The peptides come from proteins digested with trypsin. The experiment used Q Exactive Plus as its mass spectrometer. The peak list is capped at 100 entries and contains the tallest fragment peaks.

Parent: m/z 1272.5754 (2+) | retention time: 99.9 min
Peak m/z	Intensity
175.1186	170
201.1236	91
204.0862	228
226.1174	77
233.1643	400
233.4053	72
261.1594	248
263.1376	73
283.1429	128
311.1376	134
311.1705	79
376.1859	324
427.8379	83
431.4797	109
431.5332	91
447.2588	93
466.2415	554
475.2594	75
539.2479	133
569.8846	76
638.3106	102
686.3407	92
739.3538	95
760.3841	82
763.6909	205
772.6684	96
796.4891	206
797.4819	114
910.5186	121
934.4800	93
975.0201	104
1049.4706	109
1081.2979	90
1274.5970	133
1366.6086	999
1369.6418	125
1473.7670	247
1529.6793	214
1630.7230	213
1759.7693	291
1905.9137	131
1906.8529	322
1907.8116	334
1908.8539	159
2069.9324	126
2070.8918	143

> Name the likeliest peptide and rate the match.
1) FLDVYFETYPGYYFTGDGAYR | 99%

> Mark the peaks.
175.1186: y1, 466.2415: y4, 1049.4706: y9, 1366.6086: y12, 1529.6793: y13, 1630.7230: y14, 1759.7693: y15, 2069.9324: y17, 261.1594: b2, 376.1859: b3, 475.2594: b4, 638.3106: b5, 1906.8529: b15, 233.1643: a2, 447.2588: a4, 263.1376: int VY, 283.1429: int YF-CO, 311.1376: int YF, 539.2479: int VYFE

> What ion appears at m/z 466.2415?
m/z 466.2415 is assigned as y4, that is, the last 4 residues (GAYR), charge 1+.

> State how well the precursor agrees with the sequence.
+1.6 ppm, based on a calculated m/z of 1272.5733.

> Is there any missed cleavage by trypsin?
The peptide contains none.

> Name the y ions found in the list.
y1, y4, y9, y12, y13, y14, y15 and y17.